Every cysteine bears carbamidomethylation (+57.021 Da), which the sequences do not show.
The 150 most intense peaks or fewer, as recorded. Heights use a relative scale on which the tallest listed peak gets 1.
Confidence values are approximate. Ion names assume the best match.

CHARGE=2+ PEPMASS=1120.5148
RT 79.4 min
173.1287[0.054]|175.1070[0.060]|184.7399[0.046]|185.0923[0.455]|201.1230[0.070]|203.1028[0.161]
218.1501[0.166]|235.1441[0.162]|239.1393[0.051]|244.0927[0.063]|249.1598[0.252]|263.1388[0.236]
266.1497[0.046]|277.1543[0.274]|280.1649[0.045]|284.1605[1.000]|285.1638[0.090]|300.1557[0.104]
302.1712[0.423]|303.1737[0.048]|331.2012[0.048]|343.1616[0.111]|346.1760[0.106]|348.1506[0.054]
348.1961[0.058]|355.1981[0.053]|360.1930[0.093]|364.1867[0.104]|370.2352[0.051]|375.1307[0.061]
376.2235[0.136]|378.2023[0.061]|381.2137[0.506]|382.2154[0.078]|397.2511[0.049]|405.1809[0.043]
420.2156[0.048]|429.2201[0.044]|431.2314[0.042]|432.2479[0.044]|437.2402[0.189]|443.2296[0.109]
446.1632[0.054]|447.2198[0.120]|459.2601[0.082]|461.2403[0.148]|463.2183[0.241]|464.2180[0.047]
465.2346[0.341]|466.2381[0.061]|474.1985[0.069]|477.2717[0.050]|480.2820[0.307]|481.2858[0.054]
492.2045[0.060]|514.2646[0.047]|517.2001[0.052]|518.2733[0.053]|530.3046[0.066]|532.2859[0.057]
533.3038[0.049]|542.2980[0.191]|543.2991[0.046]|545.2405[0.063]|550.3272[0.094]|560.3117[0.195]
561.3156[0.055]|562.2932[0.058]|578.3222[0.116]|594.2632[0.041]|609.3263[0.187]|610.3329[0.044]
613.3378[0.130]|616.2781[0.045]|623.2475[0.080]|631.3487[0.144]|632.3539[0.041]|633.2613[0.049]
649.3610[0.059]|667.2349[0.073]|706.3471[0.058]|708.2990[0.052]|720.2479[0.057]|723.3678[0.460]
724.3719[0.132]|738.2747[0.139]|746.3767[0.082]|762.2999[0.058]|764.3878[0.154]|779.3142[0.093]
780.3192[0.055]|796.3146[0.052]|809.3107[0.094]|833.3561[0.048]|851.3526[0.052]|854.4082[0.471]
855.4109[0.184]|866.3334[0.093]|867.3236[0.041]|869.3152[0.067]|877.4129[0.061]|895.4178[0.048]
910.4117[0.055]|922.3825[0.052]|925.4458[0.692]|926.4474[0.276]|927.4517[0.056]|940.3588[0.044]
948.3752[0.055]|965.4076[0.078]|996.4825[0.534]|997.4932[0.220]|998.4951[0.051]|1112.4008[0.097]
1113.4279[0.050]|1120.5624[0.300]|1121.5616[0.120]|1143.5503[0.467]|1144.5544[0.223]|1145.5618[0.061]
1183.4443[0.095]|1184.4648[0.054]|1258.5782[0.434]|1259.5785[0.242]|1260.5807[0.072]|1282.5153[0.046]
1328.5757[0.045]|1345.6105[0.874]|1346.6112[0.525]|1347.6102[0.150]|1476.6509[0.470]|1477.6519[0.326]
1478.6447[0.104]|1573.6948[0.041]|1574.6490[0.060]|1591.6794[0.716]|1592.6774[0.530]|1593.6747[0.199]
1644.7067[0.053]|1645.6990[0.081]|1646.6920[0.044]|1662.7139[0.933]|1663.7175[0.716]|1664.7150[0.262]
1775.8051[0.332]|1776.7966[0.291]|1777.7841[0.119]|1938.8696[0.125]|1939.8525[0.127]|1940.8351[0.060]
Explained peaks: 218.1501 [y2 +AK]; 381.2137 [y3 +Y]; 480.2820 [y4 +V]; 609.3263 [y5 +E]; 723.3678 [y6 +N]; 854.4082 [y7 +M]; 925.4458 [y8 +A]; 996.4825 [y9 +A]; 1143.5503 [y10 +F]; 1258.5782 [y11 +D]; 1345.6105 [y12 +S]; 1476.6509 [y13 +M]; 1591.6794 [y14 +D]; 1662.7139 [y15 +A]; 1775.8051 [y16 +L]; 1938.8696 [y17 +Y]; 203.1028 [b2 +TT]; 302.1712 [b3 +V]; 465.2346 [b4 +Y]; 578.3222 [b5 +L]; 649.3610 [b6 +A]; 764.3878 [b7 +D]; 895.4178 [b8 +M]; 201.1230 [y2-NH3]; 364.1867 [y3-NH3]; 706.3471 [y6-NH3]; 1328.5757 [y12-NH3]; 1574.6490 [y14-NH3]; 1644.7067 [y15-H2O]; 1645.6990 [y15-NH3]; 185.0923 [b2-H2O]; 284.1605 [b3-H2O]; 447.2198 [b4-H2O]; 560.3117 [b5-H2O]; 631.3487 [b6-H2O]; 746.3767 [b7-H2O]; 877.4129 [b8-H2O]; 175.1070 [a2]; 437.2402 [a4]; 550.3272 [a5]; 235.1441 [VY-CO internal]; 244.0927 [NE internal]; 249.1598 [YL-CO internal]; 263.1388 [VY internal]; 277.1543 [YL internal]; 300.1557 [LAD internal]; 343.1616 [NEV internal]; 375.1307 [MNE internal]; 376.2235 [VYL internal]; 463.2183 [YLAD internal]; 474.1985 [MNEV internal]; 477.2717 [TVYL internal]; 285.1638 [b3-H2O iso1]; 303.1737 [b3 iso1]; 382.2154 [y3 iso1]; 464.2180 [YLAD internal iso1]; 466.2381 [b4 iso1]; 481.2858 [y4 iso1]; 561.3156 [b5-H2O iso1]; 610.3329 [y5 iso1]; 632.3539 [b6-H2O iso1]; 724.3719 [y6 iso1]; 855.4109 [y7 iso1]; 926.4474 [y8 iso1]; 927.4517 [y8 iso2]; 997.4932 [y9 iso1]; 998.4951 [y9 iso2]; 1144.5544 [y10 iso1]; 1145.5618 [y10 iso2]; 1259.5785 [y11 iso1]; 1260.5807 [y11 iso2]; 1346.6112 [y12 iso1]; 1347.6102 [y12 iso2]; 1477.6519 [y13 iso1]; 1478.6447 [y13 iso2]; 1592.6774 [y14 iso1]; 1593.6747 [y14 iso2]; 1646.6920 [y15-NH3 iso1]; 1663.7175 [y15 iso1]; 1664.7150 [y15 iso2]; 1776.7966 [y16 iso1]
Best candidate: TTVYLADMSDFAAMNEVYAK
Estimated probability: 99%
Precursor error: -1.2 ppm | Share of listed intensity explained: 79% | Backbone bonds with an ion: 17 of 19 | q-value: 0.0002 | Organism: Segatella baroniae | Observed mass: 2239.015 Da

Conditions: The sample originates from Segatella baroniae B14. Experimental condition: strain: B14; material: cells; medium: M2-B. The peptides come from proteins digested with trypsin. MS2 spectra: HCD, acquired on Q Exactive HF.